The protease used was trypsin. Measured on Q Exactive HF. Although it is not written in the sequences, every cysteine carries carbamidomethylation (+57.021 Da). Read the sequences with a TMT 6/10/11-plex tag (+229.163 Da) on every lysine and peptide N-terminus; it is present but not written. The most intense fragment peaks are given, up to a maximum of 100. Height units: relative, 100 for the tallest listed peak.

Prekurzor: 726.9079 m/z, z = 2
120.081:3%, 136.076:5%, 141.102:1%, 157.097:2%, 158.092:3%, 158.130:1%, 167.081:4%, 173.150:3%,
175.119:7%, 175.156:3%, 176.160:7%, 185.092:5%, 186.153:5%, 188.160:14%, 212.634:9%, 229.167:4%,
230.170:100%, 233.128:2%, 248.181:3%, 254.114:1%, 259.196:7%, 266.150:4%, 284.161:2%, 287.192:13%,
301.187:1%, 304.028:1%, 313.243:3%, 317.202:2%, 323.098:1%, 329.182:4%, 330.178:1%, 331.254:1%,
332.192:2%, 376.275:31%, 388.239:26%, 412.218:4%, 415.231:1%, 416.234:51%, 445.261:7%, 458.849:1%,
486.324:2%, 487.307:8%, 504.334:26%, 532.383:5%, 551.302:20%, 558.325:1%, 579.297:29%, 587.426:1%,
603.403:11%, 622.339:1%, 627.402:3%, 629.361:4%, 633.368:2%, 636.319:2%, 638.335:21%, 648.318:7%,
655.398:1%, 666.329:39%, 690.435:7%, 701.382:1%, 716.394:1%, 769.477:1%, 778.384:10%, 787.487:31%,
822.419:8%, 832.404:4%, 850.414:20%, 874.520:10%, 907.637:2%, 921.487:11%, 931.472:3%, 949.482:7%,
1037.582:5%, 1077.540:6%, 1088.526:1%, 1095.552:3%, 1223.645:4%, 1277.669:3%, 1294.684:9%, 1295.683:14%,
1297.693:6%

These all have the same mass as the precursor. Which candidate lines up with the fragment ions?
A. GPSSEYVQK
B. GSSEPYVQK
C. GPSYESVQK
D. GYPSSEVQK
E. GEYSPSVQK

Final answer: E, GEYSPSVQK. Matched b and y ion counts: 7 for A, 7 for B, 8 for C, 7 for D and 14 for E.

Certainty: confident
Ion assignments:
tag ion	230.170
b(2)	416.234
b(4)	666.329
y(1)	376.275
y(5)	787.487
b(3)	579.297
a(2)	388.239
y(2)	504.334
a(4)	638.335
a(3)	551.302
b(6)	850.414
b(1)	287.192
y(3)	603.403
a(7)	921.487
y(6)	874.520
a(6)	822.419
y(2)-NH3	487.307
b(7)	949.482
y(4)	690.435
b(4)-H2O	648.318
a(1)	259.196
b(8)	1077.540
y(7)	1037.582
SP internal	185.092
imm(Y)	136.076
b(6)-H2O	832.404
PSVQ internal	412.218
PSV-H2O internal	266.150
SP-H2O internal	167.081
b(7)-H2O	931.472
SP-CO internal	157.097
y(2)-H2O	486.324
PSV internal	284.161
y(5)-H2O	769.477